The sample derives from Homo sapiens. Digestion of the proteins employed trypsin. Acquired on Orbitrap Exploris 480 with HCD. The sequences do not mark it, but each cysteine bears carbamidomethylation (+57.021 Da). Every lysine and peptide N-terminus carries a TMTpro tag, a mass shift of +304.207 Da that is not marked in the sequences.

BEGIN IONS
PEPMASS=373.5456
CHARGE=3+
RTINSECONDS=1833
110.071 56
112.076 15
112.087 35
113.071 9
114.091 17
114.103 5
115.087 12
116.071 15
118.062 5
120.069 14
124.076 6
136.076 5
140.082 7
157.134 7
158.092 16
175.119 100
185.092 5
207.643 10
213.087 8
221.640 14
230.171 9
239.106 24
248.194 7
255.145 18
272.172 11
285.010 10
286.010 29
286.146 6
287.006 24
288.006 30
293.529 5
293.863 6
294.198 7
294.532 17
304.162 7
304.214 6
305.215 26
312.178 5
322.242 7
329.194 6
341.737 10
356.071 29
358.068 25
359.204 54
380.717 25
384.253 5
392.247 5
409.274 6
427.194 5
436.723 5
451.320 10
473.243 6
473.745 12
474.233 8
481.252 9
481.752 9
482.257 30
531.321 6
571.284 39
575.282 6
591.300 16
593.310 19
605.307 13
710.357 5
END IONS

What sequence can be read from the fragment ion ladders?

For the precursor at m/z 373.5456 in charge state 3+, the neutral mass is 1117.615 Da.

y series | from C-terminus | start H2O + H+ (19.018):
y1 175.119: +156.101 = R
y2 272.172: +97.053 = P
y3 359.204: +87.032 = S
y4 474.233: +115.029 = D
y5 571.284: +97.051 = P
Remainder from the last y ion to MH+: 547.34 = possibly R + S, after taking off the terminal +304.21

Together the steps give [gap 547.34]PDSPR, with each open stretch written as its mass.

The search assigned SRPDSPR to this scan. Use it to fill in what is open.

[TMTpro]-SR weighs 547.340, for the gap of 547.34.
Whole peptide: calculated 1117.616 Da, measured 1117.615.

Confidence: confident
Assignments:
112.09,R-NH3 immonium
158.09,y1-NH3
175.12,y1
255.15,y2-NH3
272.17,y2
286.15,y5(2+)
305.22,tag ion
359.20,y3
380.72,b4(2+)
392.25,b1
474.23,y4
531.32,b2-NH3
571.28,y5
710.36,y6-NH3